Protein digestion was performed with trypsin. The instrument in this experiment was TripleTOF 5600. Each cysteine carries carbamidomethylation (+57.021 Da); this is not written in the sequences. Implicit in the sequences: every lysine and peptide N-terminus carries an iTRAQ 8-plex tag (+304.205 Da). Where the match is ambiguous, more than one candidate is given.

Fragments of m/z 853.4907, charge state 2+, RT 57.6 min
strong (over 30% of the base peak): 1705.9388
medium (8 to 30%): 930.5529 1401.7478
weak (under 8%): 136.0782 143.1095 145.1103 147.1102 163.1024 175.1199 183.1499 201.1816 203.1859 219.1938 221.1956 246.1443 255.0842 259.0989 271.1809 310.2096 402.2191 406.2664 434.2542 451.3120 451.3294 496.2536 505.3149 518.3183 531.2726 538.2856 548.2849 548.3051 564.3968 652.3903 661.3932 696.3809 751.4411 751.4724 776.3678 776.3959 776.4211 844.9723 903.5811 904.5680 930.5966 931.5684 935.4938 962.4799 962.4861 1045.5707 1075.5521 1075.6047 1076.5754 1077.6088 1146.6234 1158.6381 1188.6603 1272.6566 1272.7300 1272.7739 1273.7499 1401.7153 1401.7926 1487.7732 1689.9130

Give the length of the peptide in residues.
It contains 11 residues.

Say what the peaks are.
y1 (175.1199); y2-NH3 (271.1809); y3-NH3 (402.2191); a1 (406.2664); b1 (434.2542); y4 (518.3183); b2-NH3 (531.2726); b2 (548.3051); b3 (661.3932); b4 (776.4211); prec-NH3^2+ (844.9723); y7 (930.5529); b5 (962.4861); y8 (1045.5707); b6 (1075.5521); b7 (1188.6603); y10 (1272.7300); b9-NH3 (1401.7478)

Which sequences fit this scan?
ENLDWLIVMLR
Probability: 0.99

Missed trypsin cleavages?
Count: 0.

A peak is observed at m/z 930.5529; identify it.
The identity of the m/z 930.5529 peak is y7: the last 7 residues (WLIVMLR), charge 1+.